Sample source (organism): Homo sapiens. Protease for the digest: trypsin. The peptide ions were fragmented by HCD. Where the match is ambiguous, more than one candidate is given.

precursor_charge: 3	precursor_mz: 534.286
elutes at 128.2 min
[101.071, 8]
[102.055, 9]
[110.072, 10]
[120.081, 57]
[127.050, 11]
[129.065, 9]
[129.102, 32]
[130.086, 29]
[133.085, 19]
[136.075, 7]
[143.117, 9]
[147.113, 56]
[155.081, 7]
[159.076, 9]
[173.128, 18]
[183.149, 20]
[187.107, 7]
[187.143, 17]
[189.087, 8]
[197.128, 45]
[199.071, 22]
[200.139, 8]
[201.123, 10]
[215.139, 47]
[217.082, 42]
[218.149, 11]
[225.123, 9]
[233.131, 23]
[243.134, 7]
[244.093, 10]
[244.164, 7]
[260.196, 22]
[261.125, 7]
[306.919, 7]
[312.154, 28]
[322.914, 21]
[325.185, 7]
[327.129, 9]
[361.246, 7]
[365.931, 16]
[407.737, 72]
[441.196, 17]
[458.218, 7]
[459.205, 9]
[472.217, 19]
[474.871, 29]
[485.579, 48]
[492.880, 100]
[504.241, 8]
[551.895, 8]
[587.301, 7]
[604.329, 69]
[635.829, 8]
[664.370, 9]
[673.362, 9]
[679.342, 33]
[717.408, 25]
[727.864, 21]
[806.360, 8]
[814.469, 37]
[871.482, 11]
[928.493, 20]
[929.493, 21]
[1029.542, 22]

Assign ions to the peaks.
147.113 [y1 +K]; 260.196 [y2 +L]; 361.246 [y3 +T]; 604.329 [y5 +NE]; 717.408 [y6 +I]; 814.469 [y7 +P]; 407.737 [y7++]; 871.482 [y8 +G]; 928.493 [y9 +G]; 1029.542 [y10 +T]; 243.134 [b2 +EI]; 459.205 [b4 +SE]; 129.102 [y1-H2O]; 130.086 [y1-NH3]; 587.301 [y5-NH3]; 225.123 [b2-H2O]; 312.154 [b3-H2O]; 441.196 [b4-H2O]; 102.055 [a1]; 215.139 [a2]; 325.185 [PIN internal]; 929.493 [y9 iso1]

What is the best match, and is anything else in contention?
EISEITGGPINETLK (0.99)

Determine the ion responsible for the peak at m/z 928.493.
The ion y9 gives the peak at m/z 928.493; it corresponds to the last 9 residues (GGPINETLK), charge 1+.